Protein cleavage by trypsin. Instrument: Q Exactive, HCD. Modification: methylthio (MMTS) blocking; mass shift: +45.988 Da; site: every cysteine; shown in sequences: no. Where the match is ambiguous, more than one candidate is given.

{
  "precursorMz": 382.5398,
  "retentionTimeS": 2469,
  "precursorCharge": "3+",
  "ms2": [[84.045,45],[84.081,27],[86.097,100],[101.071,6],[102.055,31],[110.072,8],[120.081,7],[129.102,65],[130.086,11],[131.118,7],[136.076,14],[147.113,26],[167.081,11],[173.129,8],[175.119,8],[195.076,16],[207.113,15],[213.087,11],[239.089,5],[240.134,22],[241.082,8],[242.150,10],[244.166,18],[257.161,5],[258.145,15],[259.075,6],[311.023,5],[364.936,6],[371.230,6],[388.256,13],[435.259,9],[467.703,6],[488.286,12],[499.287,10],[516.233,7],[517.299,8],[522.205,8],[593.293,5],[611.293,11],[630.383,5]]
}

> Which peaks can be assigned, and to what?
{"y1": 147.113, "y3": 388.256, "y4": 517.299, "y5": 630.383, "b4": 516.233, "y1-H2O": 129.102, "y1-NH3": 130.086, "y2-H2O": 257.161, "y2-NH3": 258.145, "y3-NH3": 371.230, "y4-H2O": 499.287, "y7-H2O^2": 435.259, "b2-H2O": 241.082, "a1": 102.055, "int. LQ": 242.150, "immonium E-H2O": 84.045, "immonium K-NH3": 84.081, "immonium L/I": 86.097, "immonium Q": 101.071}

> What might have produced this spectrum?
EEEKLELQK (confidence 99%)

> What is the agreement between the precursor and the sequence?
Against the calculated m/z of 382.5398, the error is 0.0 ppm.

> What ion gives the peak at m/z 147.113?
You are looking at y1 at m/z 147.113, which corresponds to the last residue (K), charge 1+.

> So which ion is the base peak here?
The peak at m/z 86.097 comes from immonium L/I, that is, the immonium ion of leucine or isoleucine.

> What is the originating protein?
U5 small nuclear ribonucleoprotein 200 kDa helicase (SNRNP200, O75643), residues 1031 to 1039.